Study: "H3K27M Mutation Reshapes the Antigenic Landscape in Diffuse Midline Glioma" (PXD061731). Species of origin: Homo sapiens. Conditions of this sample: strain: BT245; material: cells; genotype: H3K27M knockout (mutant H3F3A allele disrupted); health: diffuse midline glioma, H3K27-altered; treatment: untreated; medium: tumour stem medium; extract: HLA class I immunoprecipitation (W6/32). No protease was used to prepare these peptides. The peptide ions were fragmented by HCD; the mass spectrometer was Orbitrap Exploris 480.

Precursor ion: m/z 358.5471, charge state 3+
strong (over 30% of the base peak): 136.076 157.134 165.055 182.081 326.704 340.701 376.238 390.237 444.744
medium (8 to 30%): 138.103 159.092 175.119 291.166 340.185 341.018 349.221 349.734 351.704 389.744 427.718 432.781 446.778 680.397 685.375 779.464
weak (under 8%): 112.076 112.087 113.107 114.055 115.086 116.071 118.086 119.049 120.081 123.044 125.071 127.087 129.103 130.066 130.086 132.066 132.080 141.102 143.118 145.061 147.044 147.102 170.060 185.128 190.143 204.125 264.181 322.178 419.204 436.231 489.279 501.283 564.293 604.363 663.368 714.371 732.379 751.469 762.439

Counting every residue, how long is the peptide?
9 residues.

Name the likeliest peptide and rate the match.
RRNPGVVIY - very high, 99%

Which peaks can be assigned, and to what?
imm R-NH3: 112.09
imm Y: 136.08
y1: 182.08
b5++: 291.17
b6++: 340.70
b7++: 390.24
b8++: 446.78
b6-NH3: 663.37
b6: 680.40
a7: 751.47
b7-NH3: 762.44
b7: 779.46

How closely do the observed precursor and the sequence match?
Calculated m/z: 358.5453; error: +4.9 ppm.

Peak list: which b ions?
b5, b6, b7 and b8.